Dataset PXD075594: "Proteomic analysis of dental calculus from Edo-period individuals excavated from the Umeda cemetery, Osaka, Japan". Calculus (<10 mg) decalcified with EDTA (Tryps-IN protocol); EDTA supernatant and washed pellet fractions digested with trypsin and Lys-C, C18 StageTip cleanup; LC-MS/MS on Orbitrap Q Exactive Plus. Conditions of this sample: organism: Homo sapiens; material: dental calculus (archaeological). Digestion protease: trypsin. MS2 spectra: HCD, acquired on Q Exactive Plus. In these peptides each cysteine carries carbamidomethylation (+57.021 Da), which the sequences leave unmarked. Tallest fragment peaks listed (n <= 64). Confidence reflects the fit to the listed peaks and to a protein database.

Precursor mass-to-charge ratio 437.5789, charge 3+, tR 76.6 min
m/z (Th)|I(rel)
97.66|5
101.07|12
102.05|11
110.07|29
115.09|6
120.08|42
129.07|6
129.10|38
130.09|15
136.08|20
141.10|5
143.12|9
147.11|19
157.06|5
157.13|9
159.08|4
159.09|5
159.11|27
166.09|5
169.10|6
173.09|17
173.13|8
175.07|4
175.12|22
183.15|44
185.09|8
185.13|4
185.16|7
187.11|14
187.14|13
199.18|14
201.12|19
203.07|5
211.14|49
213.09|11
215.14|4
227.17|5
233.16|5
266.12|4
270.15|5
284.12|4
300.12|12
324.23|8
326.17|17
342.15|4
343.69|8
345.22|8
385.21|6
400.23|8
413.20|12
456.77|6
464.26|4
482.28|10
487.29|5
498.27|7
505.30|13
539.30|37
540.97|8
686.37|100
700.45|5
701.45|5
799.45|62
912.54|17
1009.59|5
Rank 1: VSDPIIFGHAVR
Estimated confidence: 50%
Not ruled out: VSDPLIFGHAVR, probability 50%
Observed mass: 1309.715 Da
Peak identities for the first candidate: y1 +R (175.12) | y3 +AV (345.22) | y4 +H (482.28) | y5 +G (539.30) | y5^2 (270.15) | y6 +F (686.37) | y6^2 (343.69) | y7 +I (799.45) | y7^2 (400.23) | y8 +I (912.54) | y8^2 (456.77) | y9 +P (1009.59) | y9^2 (505.30) | b2 +VS (187.11) | b2-H2O (169.10) | b3-H2O (284.12) | a2 (159.11) | int(SD-CO) (175.07) | int(PI-CO) (183.15) | int(DP-CO) (185.09) | int(II-CO) (199.18) | int(SD) (203.07) | int(PI) (211.14) | int(DP) (213.09) | int(II) (227.17) | int(GHA) (266.12) | int(SDP) (300.12) | int(PII) (324.23) | int(DPI) (326.17) | int(FGH) (342.15) | int(SDPI) (413.20) | immonium H (110.07) | immonium F (120.08)